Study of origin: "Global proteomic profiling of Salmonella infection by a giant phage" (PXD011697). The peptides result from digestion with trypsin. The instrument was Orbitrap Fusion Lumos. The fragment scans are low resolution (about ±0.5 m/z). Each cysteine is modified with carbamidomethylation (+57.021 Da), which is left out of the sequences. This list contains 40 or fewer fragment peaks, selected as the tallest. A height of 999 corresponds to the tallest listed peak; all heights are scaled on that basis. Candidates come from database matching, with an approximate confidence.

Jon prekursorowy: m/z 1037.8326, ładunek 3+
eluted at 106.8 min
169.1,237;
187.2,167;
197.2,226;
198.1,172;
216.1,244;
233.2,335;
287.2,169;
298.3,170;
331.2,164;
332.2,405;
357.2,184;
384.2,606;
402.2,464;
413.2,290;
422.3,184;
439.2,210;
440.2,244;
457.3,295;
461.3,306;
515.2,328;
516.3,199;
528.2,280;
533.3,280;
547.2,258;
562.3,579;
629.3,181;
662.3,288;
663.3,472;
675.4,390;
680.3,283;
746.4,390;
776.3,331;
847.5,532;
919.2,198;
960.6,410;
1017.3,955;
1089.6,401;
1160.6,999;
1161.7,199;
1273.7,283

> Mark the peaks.
332.2 is y3 +GKK | 461.3 is y4 +E | 562.3 is y5 +T | 675.4 is y6 +L | 746.4 is y7 +A | 847.5 is y8 +T | 960.6 is y9 +L | 1089.6 is y10 +E | 1160.6 is y11 +A | 1273.7 is y12 +I | 919.2 is y17 2+ | 1017.3 is y19 2+ +PV | 187.2 is b2 +AD | 402.2 is b4 +NT | 533.3 is b5 +M | 680.3 is b6 +F | 169.1 is b2-H2O | 384.2 is b4-H2O | 515.2 is b5-H2O | 662.3 is b6-H2O | 663.3 is b6-NH3 | 776.3 is b7-NH3 | 1161.7 is y11 isotope

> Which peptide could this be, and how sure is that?
ADNTMFIGNDPVTDDTMIAELTALTEGKK - firm

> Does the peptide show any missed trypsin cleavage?
n = 1; after K28.

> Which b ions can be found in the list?
b2, b4, b5 and b6.